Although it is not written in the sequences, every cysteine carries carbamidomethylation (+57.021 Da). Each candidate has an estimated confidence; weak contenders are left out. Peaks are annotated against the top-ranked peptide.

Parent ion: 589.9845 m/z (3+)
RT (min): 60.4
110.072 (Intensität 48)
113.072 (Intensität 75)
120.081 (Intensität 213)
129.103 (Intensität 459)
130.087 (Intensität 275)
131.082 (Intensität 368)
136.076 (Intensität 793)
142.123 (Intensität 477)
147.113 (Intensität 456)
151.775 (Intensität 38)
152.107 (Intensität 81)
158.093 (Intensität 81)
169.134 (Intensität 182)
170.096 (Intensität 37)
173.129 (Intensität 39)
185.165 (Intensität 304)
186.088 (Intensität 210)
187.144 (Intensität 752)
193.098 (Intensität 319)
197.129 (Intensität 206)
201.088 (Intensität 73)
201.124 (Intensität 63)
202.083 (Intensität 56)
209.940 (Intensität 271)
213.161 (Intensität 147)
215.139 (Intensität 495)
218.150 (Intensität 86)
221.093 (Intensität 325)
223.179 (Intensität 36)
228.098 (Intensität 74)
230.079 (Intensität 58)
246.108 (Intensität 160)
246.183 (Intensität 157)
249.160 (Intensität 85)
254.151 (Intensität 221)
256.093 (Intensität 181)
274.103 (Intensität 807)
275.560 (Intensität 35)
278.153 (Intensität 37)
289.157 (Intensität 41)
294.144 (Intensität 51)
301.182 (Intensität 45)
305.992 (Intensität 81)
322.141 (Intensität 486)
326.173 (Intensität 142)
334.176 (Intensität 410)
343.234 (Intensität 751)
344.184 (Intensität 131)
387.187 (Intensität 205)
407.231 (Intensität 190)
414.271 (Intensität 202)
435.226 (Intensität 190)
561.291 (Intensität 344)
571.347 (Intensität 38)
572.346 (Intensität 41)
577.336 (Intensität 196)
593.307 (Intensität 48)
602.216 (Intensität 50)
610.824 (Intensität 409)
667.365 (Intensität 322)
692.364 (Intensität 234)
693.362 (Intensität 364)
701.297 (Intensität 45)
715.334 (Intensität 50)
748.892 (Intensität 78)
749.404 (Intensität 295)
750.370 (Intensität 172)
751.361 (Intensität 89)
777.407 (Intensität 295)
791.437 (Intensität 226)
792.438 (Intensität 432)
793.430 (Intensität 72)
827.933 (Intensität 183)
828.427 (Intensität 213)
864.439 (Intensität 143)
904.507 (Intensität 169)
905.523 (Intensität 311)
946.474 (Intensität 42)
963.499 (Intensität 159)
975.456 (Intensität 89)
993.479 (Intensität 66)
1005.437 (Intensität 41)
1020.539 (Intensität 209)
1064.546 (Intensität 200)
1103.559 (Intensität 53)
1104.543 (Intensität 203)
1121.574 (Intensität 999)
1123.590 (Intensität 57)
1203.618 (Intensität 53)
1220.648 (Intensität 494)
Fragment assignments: 147.113 = y1 +K, 218.150 = y2 +A, 593.307 = y5 +FNN, 749.404 = y6 +R, 864.439 = y7 +D, 963.499 = y8 +V, 1064.546 = y9 +T, 1121.574 = y10 +G, 561.291 = y10^2+, 1220.648 = y11 +V, 610.824 = y11^2+, 667.365 = y12^2+ +L, 748.892 = y13^2+ +Y, 777.407 = y14^2+ +G, 827.933 = y15^2+ +T, 215.139 = b2 +IT, 435.226 = b4 +GY, 904.507 = b9, 129.103 = y1-H2O, 130.087 = y1-NH3, 201.124 = y2-NH3, 946.474 = y8-NH3, 1103.559 = y10-H2O, 1104.543 = y10-NH3, 1203.618 = y11-NH3, 197.129 = b2-H2O, 254.151 = b3-H2O, 187.144 = a2, 407.231 = a4, 158.093 = internal-NA-CO, 185.165 = internal-LV-CO, 186.088 = internal-NA, 193.098 = internal-GY-CO, 213.161 = internal-LV, 221.093 = internal-GY, 322.141 = internal-TGY, 334.176 = internal-GYL, 120.081 = imm F, 136.076 = imm Y
Best hit: ITGYLVGTVDRFNNAK
ID confidence: 99%
Elemental formula: C79H126N22O24 | Calculated monoisotopic mass: 1766.9315 Da | Error: +0.1 ppm | Intensity explained: 58% | Cleavages seen: 13 of 15 | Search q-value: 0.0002 | Source protein: Anaerobic ribonucleoside triphosphate reductase (nrdD, Q18CJ6) | Observed mass: 1766.932 Da | Residues the ladder does not order: F12-N14

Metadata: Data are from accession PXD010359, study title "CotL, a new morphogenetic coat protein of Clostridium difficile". Sampled organism(s): Clostridioides difficile 630. Sample details: strain: 630; material: spores; extract: total spore proteins, urea 8 M. Proteolysis: trypsin. Acquired on Q Exactive HF with HCD.